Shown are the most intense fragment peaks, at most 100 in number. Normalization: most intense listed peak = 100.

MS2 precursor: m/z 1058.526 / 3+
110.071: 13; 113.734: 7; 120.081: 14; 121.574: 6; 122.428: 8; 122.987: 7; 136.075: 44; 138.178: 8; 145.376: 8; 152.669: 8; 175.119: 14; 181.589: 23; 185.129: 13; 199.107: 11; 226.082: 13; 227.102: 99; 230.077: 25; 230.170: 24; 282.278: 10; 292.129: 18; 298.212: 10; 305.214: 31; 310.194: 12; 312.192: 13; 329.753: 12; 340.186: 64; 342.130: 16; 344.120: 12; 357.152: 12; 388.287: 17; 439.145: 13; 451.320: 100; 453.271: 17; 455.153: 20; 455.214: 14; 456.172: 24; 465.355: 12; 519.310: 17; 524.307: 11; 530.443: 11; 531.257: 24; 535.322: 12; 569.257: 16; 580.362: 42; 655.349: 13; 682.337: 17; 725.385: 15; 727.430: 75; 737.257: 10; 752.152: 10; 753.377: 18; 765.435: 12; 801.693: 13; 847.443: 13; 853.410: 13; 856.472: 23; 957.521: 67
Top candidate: NDPEILAMTNLVSAYQNNDITEFEK(tmtpro)
Assignment confidence: 90%
Formula: C132[13C]7H218N32[15N]2O48S
Calculated monoisotopic mass: 3172.5559 Da
Intensity explained: 57%
Protein's organism: Mus musculus
Precursor neutral mass: 3172.556 Da
Stretches of unproven order: N1-D2, P3-E4, M8-I20
Peak annotations: 120.081 immonium F; 136.075 immonium Y; 230.077 b(2); 298.212 internal ILA; 305.214 cleaved tag; 340.186 internal PEI; 342.130 internal DPE; 344.120 internal NND; 357.152 internal QNN; 439.145 b(4)-NH3; 451.320 y(1); 453.271 internal PEIL; 455.214 internal DPEI; 456.172 b(4); 524.307 internal PEILA; 569.257 b(5); 580.362 y(2); 655.349 internal PEILAM; 682.337 b(6); 725.385 a(7); 727.430 y(3); 753.377 b(7); 856.472 y(4); 957.521 y(5)

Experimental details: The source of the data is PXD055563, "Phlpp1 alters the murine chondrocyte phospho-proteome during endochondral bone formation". The sample was prepared from Mus musculus. The digest was prepared with trypsin. For these measurements the instrument was Orbitrap Fusion Lumos.